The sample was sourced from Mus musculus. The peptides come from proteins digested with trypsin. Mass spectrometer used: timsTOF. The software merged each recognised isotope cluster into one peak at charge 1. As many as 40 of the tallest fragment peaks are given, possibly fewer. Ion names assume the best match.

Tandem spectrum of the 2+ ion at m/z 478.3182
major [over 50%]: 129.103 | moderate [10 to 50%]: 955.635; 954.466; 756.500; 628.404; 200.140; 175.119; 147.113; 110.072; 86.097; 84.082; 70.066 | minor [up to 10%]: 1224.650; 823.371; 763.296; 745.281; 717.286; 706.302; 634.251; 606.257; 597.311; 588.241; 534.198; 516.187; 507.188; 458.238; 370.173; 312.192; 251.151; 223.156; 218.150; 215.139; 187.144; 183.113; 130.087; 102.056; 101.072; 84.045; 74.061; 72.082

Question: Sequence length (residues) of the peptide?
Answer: 9 amino acid residues.

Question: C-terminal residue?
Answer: Residue: lysine (K).

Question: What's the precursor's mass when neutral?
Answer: That works out to 954.622 Da: (m/z − 1.00728) × 2.

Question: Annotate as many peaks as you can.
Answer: 147.11 y1; 218.15 y2; 628.40 y6; 756.50 y7; 200.14 b2; 129.10 y1-18; 130.09 y1-17; 183.11 b2-17; 955.64 precursor; 312.19 internal PTL; 70.07 Imm-P; 72.08 Imm-V; 74.06 Imm-T; 84.08 Imm-K-17; 86.10 Imm-L/I

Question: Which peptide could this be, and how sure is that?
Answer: AKKPTLVAK, probability 0.99

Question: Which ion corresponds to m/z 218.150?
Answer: The peak at m/z 218.150 is the ion y2, which here means the last 2 residues (AK), charge 1+.

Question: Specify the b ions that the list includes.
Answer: b2.

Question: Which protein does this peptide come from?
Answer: Elongation factor 1-delta (Eef1d, P57776), residues 187 to 195.

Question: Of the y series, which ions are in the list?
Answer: y1, y2, y6 and y7.